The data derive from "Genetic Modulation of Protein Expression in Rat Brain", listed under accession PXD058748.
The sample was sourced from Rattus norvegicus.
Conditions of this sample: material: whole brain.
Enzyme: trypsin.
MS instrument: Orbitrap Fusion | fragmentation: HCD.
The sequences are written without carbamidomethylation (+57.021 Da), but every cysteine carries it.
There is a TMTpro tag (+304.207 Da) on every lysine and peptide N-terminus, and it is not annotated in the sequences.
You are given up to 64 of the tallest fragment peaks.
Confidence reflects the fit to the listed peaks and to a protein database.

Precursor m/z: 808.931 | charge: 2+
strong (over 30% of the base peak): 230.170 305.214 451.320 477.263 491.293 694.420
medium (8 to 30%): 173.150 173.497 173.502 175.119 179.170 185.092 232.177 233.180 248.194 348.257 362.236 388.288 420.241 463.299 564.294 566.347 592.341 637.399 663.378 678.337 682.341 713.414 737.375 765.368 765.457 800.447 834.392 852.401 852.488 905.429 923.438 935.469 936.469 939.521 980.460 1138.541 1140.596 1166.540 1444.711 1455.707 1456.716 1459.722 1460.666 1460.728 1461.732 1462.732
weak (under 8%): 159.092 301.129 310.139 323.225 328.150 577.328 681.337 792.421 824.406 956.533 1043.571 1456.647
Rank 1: GDSNSSAGWK
Est. probability: 0.99
Other candidates: none found
PTMs: only the fixed ones | Molecular formula: C57[13C]14H111N15[15N]4O23 | Calculated mass: 1615.8451 Da | Explained intensity: 45% | Backbone bonds with an ion: 9 of 9 | Precursor neutral mass: 1615.847 Da | Order not shown by the fragments: none
Fragment annotation: 159.092 immonium W; 305.214 whole tag; 362.236 b1; 451.320 y1; 477.263 b2; 564.294 b3; 637.399 y2; 678.337 b4; 694.420 y3; 737.375 a5; 765.368 b5; 765.457 y4; 824.406 a6; 834.392 b6-H2O; 852.401 b6; 852.488 y5; 905.429 b7-H2O; 923.438 b7; 939.521 y6; 980.460 b8; 1138.541 a9; 1140.596 y8; 1166.540 b9